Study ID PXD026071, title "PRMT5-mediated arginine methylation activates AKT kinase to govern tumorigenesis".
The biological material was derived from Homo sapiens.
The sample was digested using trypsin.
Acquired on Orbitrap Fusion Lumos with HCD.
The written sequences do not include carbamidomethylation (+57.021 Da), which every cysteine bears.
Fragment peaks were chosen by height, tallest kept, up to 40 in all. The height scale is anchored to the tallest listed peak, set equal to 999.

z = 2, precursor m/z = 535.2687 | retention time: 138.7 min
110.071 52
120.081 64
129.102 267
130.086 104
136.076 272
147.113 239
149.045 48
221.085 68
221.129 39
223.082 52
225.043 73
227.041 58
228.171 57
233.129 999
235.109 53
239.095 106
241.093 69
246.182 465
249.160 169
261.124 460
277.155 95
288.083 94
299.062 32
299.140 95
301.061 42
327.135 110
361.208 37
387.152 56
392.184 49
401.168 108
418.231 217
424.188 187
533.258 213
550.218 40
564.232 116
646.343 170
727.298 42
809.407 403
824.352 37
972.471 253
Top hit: PYYIDGDVK, 0.99
Elemental formula: C50H72N10O16
Explained intensity: 84%
From protein: Glutathione S-transferase class-mu 26 kDa isozyme (P08515)
Protein's organism: Schistosoma japonicum
Observed mass: 1068.523 Da
Specificity: one end was not made by the enzyme
Residues the ladder does not order: none
Marked peaks: a2 = 233.129 | y2 = 246.182 | b2 = 261.124 | y7 = 809.407 | Y immonium = 136.076 | y1-H2O = 129.102 | y8 = 972.471 | y1 = 147.113 | y4 = 418.231 | y5 = 533.258 | b3 = 424.188 | y6 = 646.343 | int(YI-CO) = 249.160 | int(YY) = 327.135 | int(IDGD) = 401.168 | y1-NH3 = 130.086 | int(YI) = 277.155 | int(YY-CO) = 299.140 | int(DGD) = 288.083 | y2-H2O = 228.171 | int(DGDV) = 387.152 | int(YID) = 392.184 | y3 = 361.208 | b7 = 824.352